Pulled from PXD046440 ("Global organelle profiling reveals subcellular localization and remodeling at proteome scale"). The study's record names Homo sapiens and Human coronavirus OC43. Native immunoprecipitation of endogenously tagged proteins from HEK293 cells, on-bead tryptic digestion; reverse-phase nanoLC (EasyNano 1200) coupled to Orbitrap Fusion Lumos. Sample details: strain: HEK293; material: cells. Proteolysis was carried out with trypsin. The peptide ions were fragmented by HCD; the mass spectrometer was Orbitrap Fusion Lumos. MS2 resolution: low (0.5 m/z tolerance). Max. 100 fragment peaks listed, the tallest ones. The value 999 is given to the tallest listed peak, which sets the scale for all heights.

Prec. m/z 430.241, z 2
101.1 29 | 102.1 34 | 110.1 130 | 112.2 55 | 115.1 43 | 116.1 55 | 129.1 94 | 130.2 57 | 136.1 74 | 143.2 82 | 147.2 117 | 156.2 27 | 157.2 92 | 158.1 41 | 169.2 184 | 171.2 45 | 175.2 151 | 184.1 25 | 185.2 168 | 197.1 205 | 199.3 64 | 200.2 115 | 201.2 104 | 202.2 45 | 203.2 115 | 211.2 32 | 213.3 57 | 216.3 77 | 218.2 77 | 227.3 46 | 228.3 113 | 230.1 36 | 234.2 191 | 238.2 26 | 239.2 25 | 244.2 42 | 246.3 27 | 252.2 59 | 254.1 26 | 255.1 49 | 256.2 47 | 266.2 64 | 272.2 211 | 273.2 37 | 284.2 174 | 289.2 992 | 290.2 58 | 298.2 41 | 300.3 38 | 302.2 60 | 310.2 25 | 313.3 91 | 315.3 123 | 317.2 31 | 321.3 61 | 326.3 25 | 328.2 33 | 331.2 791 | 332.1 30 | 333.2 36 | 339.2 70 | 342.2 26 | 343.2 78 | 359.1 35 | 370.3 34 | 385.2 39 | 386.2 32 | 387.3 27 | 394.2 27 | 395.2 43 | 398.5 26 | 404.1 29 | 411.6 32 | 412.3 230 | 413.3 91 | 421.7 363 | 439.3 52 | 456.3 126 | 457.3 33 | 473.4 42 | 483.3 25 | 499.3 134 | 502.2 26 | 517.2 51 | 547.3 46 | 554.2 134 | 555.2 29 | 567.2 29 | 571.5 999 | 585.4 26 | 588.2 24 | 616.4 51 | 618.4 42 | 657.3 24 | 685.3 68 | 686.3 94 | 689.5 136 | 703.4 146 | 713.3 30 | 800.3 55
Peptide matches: {"RSVLDNR": "99%"}
Modifications: none
Molecular formula: C34H62N14O12
Calculated monoisotopic mass: 858.4672 Da
Explained intensity: 36%
Cleavages seen: 6 of 6
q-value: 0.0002
Protein's organism: Homo sapiens
Ions assigned: y1 = 175.2, y2 = 289.2, y3 = 404.1, y4 = 517.2, y5 = 616.4, y6 = 703.4, b2 = 244.2, b3 = 343.2, b4 = 456.3, b5 = 571.5, y1-H2O = 157.2, y2-NH3 = 272.2, y4-H2O = 499.3, b4-NH3 = 439.3, a1 = 129.1, a2 = 216.3, a3 = 315.3, b4 13C = 457.3